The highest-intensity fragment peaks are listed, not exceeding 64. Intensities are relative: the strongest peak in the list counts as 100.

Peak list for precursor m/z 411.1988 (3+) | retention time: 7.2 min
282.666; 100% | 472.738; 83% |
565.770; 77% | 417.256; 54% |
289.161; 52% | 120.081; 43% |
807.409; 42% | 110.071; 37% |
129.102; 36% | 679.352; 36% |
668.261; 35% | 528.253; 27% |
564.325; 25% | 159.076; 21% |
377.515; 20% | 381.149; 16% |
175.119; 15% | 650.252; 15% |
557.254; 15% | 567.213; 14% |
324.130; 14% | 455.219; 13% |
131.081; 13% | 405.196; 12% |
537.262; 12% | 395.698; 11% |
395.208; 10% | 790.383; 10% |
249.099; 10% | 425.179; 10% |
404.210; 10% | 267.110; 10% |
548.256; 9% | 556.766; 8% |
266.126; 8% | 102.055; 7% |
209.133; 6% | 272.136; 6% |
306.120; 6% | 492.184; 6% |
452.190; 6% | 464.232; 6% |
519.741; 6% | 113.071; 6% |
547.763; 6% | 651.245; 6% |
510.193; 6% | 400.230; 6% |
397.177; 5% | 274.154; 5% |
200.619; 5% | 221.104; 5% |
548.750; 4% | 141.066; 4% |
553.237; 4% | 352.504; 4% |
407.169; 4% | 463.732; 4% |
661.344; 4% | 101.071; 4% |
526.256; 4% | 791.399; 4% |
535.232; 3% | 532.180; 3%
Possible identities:
1) TGEHQDFKNR (99%)
Mods: none; Elemental formula: C51H78N18O18; Theoretical neutral mass: 1230.5741 Da; Mass error: +0.3 ppm; Bond coverage: 9 of 9; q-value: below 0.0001; Protein: Sulfatase (Amuc_1033, B2UQX4); Location: 470-479; Protein's organism: Akkermansia muciniphila; Measured neutral mass: 1230.575 Da
Assigned peaks:
immonium Q: 101.071
immonium E: 102.055
immonium H: 110.071
immonium F: 120.081
a2: 131.081
b2-H2O: 141.066
b2: 159.076
y1: 175.119
y3-NH3²⁺: 200.619
y3²⁺: 209.133
EH-H2O internal: 249.099
HQ internal: 266.126
EH internal: 267.110
y2-NH3: 272.136
y4-NH3²⁺: 274.154
y4²⁺: 282.666
y2: 289.161
GEH-H2O internal: 306.120
GEH internal: 324.130
y9³⁺: 377.515
HQD internal: 381.149
y6-H2O²⁺: 395.208
y6-NH3²⁺: 395.698
y3-NH3: 400.230
y6²⁺: 404.210
precursor-H2O³⁺: 405.196
b4-H2O: 407.169
y3: 417.256
b4: 425.179
GEHQ internal: 452.190
y7-H2O²⁺: 463.732
y7²⁺: 472.738
EHQD internal: 510.193
y8-H2O²⁺: 528.253
y8²⁺: 537.262
b5: 553.237
y9-H2O²⁺: 556.766
y9-NH3²⁺: 557.254
y4: 564.325
y9²⁺: 565.770
b6-H2O: 650.252
y5-H2O: 661.344
b6: 668.261
y5: 679.352
y6-NH3: 790.383
y6: 807.409

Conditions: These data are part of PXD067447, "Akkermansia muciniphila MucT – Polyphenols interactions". organism=Akkermansia muciniphila ATCC BAA-835. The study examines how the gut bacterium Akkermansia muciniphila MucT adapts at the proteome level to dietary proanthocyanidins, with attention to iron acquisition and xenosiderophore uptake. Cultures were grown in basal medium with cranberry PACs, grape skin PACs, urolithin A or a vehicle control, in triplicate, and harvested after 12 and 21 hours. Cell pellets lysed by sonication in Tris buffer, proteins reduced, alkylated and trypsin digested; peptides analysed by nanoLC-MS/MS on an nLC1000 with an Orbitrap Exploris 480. Experimental condition: strain: MucT (ATCC BAA-835); material: cells; medium: basal medium; treatment: vehicle control; time: 21 h. Digestion protease: trypsin. For these measurements the instrument was Orbitrap Exploris 480 and fragmentation was done by HCD.